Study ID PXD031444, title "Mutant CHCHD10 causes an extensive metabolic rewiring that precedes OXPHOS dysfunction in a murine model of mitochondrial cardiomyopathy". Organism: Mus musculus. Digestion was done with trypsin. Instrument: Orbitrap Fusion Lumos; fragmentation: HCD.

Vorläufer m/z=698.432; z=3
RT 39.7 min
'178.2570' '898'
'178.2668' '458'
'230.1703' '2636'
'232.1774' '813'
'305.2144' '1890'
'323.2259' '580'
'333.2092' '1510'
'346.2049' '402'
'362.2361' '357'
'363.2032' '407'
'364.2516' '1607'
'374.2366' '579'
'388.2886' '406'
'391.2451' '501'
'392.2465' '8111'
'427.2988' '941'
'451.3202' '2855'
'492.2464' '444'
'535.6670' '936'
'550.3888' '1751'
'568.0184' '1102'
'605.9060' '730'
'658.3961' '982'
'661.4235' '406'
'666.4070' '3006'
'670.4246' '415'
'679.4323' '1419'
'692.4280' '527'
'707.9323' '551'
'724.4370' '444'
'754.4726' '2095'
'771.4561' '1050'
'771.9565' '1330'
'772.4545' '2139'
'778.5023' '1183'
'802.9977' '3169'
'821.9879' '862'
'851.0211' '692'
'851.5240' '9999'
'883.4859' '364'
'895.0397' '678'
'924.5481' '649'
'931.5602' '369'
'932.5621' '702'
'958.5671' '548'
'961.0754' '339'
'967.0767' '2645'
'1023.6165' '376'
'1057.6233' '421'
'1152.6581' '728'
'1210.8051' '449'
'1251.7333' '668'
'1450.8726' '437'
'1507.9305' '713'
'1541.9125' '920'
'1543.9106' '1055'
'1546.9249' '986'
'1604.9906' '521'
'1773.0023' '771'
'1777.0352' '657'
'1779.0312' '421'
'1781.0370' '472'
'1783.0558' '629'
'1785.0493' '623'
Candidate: (tmtpro)-SPPPAEK(tmtpro)VEVK(tmtpro), very strong
Chemical formula: C77[13C]21H164N16[15N]6O26
Theoretical neutral mass: 2092.2714 Da
Bonds covered: 9 of 10
From protein: BAG family molecular chaperone regulator 3 (Bag3, Q9JLV1)
Location: 360-370
Organism: Mus musculus
Observed mass: 2092.274 Da
Peak assignments:
'178.2570' '898' [?]
'178.2668' '458' [?]
'230.1703' '2636' [?]
'232.1774' '813' [?]
'305.2144' '1890' [intact tag]
'323.2259' '580' [?]
'333.2092' '1510' [?]
'346.2049' '402' [?]
'362.2361' '357' [?]
'363.2032' '407' [int(PPPA)]
'364.2516' '1607' [a1]
'374.2366' '579' [?]
'388.2886' '406' [?]
'391.2451' '501' [?]
'392.2465' '8111' [b1]
'427.2988' '941' [?]
'451.3202' '2855' [y1]
'492.2464' '444' [int(PPPAE)]
'535.6670' '936' [y9^3]
'550.3888' '1751' [y2]
'568.0184' '1102' [y10^3]
'605.9060' '730' [y5^2]
'658.3961' '982' [b7^2]
'661.4235' '406' [y3-H2O]
'666.4070' '3006' [?]
'670.4246' '415' [y6^2]
'679.4323' '1419' [y3]
'692.4280' '527' [parent-H2O^3]
'707.9323' '551' [b8^2]
'724.4370' '444' [?]
'754.4726' '2095' [y8^2]
'771.4561' '1050' [?]
'771.9565' '1330' [?]
'772.4545' '2139' [b9^2]
'778.5023' '1183' [y4]
'802.9977' '3169' [y9^2]
'821.9879' '862' [b10^2]
'851.0211' '692' [?]
'851.5240' '9999' [y10^2]
'883.4859' '364' [b6]
'895.0397' '678' [?]
'924.5481' '649' [int(PPPAEK(tmtpro))]
'931.5602' '369' [?]
'932.5621' '702' [?]
'958.5671' '548' [?]
'961.0754' '339' [?]
'967.0767' '2645' [?]
'1023.6165' '376' [?]
'1057.6233' '421' [?]
'1152.6581' '728' [?]
'1210.8051' '449' [y5]
'1251.7333' '668' [?]
'1450.8726' '437' [?]
'1507.9305' '713' [y8]
'1541.9125' '920' [?]
'1543.9106' '1055' [b9]
'1546.9249' '986' [?]
'1604.9906' '521' [y9]
'1773.0023' '771' [?]
'1777.0352' '657' [?]
'1779.0312' '421' [?]
'1781.0370' '472' [?]
'1783.0558' '629' [?]
'1785.0493' '623' [?]